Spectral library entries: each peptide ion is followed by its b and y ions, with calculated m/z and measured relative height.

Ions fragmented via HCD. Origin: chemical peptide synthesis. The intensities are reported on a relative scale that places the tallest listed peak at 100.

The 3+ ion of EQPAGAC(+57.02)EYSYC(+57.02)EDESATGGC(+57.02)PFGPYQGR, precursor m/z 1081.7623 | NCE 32
175.119,45 y1;
232.140,43 y2;
258.108,21 b2;
355.161,1 b3;
360.199,7 y3;
412.706,2 y7(2+);
426.198,10 b4;
461.233,17 y8(2+);
483.220,6 b5;
523.262,2 y4;
541.248,6 y9(2+);
554.257,16 b6;
598.269,2 y11(2+);
620.315,21 y5;
677.337,46 y6;
714.288,8 b7;
824.405,8 y7;
843.330,5 b8;
921.458,100 y8;
1006.393,19 b9;
1081.488,9 y9;
1093.426,10 b10;
1138.510,20 y10;
1195.531,23 y11;
1256.489,2 b11;
1296.579,24 y12;
1367.616,25 y13;
1416.520,3 b12;
1454.648,12 y14;
1698.718,6 y16

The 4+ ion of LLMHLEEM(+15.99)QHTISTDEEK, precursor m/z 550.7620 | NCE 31
147.113,100 y1;
227.175,43 b2;
260.616,3 y4(2+);
276.155,41 y2;
311.140,2 y5(2+);
358.216,1 b3;
411.198,5 y7(2+);
426.870,3 b10(3+);
461.722,5 y8(2+);
495.275,18 b4;
498.248,6 b12(3+);
527.258,35 b13(3+);
530.251,9 y9(2+);
569.258,11 y14(3+);
594.281,32 y10(2+);
614.944,63 y15(3+);
621.273,19 y5;
658.624,50 y16(3+);
667.798,11 y11(2+);
685.312,1 b17(3+);
690.326,41 b11(2+);
696.319,40 y17(3+);
708.305,19 y6;
732.320,14 y12(2+);
737.401,4 b6;
790.384,11 b13(2+);
796.841,18 y13(2+);
821.389,33 y7;
853.383,83 y14(2+);
921.912,7 y15(2+);
922.436,32 y8;
987.433,3 y16(2+);
1059.495,3 y9;
1187.554,3 y10

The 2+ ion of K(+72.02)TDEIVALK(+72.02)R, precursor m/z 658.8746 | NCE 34
175.119,27 y1;
302.171,12 b2;
375.235,7 y2;
417.198,9 b3;
488.319,6 y3;
546.241,15 b4;
559.356,24 y4;
658.425,34 y5;
659.325,100 b5;
771.509,20 y6;
900.551,13 y7;
1015.578,49 y8;
1116.626,22 y9

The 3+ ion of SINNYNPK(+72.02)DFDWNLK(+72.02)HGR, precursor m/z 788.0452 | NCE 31
175.119,16 y1;
201.123,47 b2;
232.140,34 y2;
285.161,3 y4(2+);
315.166,9 b3;
341.703,1 y5(2+);
369.199,39 y3;
429.209,8 b4;
491.764,2 y7(2+);
549.278,2 y8(2+);
569.315,17 y4;
592.273,14 b5;
622.812,4 y9(2+);
680.326,17 y10(2+);
682.399,20 y5;
706.315,1 b6;
780.384,7 y11(2+);
796.442,17 y6;
803.368,4 b7;
828.910,100 y12(2+);
885.932,22 y13(2+);
967.463,10 y14(2+);
982.522,23 y7;
1003.484,1 b8;
1024.485,3 y15(2+);
1081.506,1 y16(2+);
1097.549,15 y8;
1244.617,12 y9;
1359.644,26 y10;
1559.760,6 y11;
1656.813,10 y12

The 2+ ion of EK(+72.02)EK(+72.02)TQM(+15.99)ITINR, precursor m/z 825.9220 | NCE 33
175.119,54 y1;
289.162,52 y2;
330.166,60 b2;
402.246,33 y3;
459.209,27 b3;
503.294,100 y4;
616.378,36 y5;
761.401,61 y11(2+);
763.413,34 y6;
891.472,39 y7;
992.519,76 y8;
1192.635,28 y9;
1321.678,43 y10

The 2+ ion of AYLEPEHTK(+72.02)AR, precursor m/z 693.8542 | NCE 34
175.119,18 y1;
235.108,56 b2;
246.156,3 y2;
342.693,5 y5(2+);
348.192,19 b3;
446.272,3 y3;
455.741,45 y7(2+);
477.234,3 b4;
547.320,11 y4;
576.804,2 y9(2+);
658.336,5 y10(2+);
684.379,19 y5;
813.421,6 y6;
910.474,100 y7;
1039.517,19 y8;
1152.601,12 y9

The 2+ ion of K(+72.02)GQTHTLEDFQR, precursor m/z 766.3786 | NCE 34
175.119,39 y1;
258.145,40 b2;
303.178,6 y2;
386.203,55 b3;
450.246,87 y3;
487.251,12 b4;
523.257,17 y8(2+);
565.273,37 y4;
573.781,7 y9(2+);
624.310,20 b5;
637.810,3 y10(2+);
666.321,25 y11(2+);
694.315,42 y5;
725.358,20 b6;
807.400,55 y6;
838.442,7 b7;
908.447,100 y7;
967.484,11 b8;
1045.506,83 y8;
1082.511,27 b9;
1146.554,55 y9;
1229.580,6 b10;
1274.612,7 y10;
1331.634,12 y11;
1357.638,5 b11

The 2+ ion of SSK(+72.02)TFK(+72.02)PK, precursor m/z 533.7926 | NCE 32
147.113,14 y1;
175.071,23 b2;
244.166,100 y2;
296.179,2 y4(2+);
375.187,15 b3;
412.213,1 b6(2+);
444.282,33 y3;
446.761,22 y6(2+);
460.740,1 b7(2+);
476.235,6 b4;
591.350,40 y4;
692.398,99 y5;
823.420,1 b6;
892.514,35 y6;
979.546,3 y7

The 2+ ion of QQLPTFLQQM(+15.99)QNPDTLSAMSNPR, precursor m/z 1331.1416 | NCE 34
175.119,26 y1;
257.124,32 b2;
272.172,38 y2;
370.208,20 b3;
386.215,10 y3;
473.247,32 y4;
604.287,19 y5;
675.324,16 y6;
715.377,19 b6;
762.356,36 y7;
875.440,16 y8;
976.488,41 y9;
1188.568,100 y11;
1302.611,23 y12;
1430.669,20 y13;
1577.705,8 y14